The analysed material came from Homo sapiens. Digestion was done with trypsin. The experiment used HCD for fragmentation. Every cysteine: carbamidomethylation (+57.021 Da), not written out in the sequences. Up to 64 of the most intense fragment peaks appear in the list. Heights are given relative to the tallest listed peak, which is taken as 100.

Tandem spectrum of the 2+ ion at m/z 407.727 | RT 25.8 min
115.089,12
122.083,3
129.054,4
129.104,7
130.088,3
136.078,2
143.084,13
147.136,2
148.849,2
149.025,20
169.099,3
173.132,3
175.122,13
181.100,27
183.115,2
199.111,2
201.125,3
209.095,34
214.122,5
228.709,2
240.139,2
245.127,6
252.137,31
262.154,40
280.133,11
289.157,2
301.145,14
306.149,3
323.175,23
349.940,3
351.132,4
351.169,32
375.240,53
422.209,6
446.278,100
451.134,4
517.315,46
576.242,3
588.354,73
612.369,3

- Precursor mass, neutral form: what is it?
  The neutral mass is 813.439 Da, from (m/z − 1.00728) × 2.

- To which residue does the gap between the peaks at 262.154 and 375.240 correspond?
  The residue mass of leucine or isoleucine (L/I) is 113.084, which matches the gap of 113.086.

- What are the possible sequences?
    EPAAAISR - 0.99

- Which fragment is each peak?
  y(4) at 446.278; y(6) at 588.354; y(3) at 375.240; y(5) at 517.315; y(2) at 262.154; b(2)-H2O at 209.095; b(4)-H2O at 351.169; internal AA at 143.084; y(1) at 175.122; internal AA-CO at 115.089; b(3)-H2O at 280.133; y(2)-NH3 at 245.127; b(5)-H2O at 422.209; internal AAA at 214.122; internal IS at 201.125; internal IS-CO at 173.132; internal PA at 169.099; internal PAA at 240.139; a(2) at 199.111; internal IS-H2O at 183.115

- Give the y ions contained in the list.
  y1, y2, y3, y4, y5 and y6.

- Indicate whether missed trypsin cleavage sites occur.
  Missed sites: 0.

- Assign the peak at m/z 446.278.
  The peak at m/z 446.278 is assigned to y(4), which represents the last 4 residues (AISR), charge 1+.

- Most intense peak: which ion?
  The peak at m/z 446.278 belongs to y(4), i.e. the last 4 residues (AISR), charge 1+.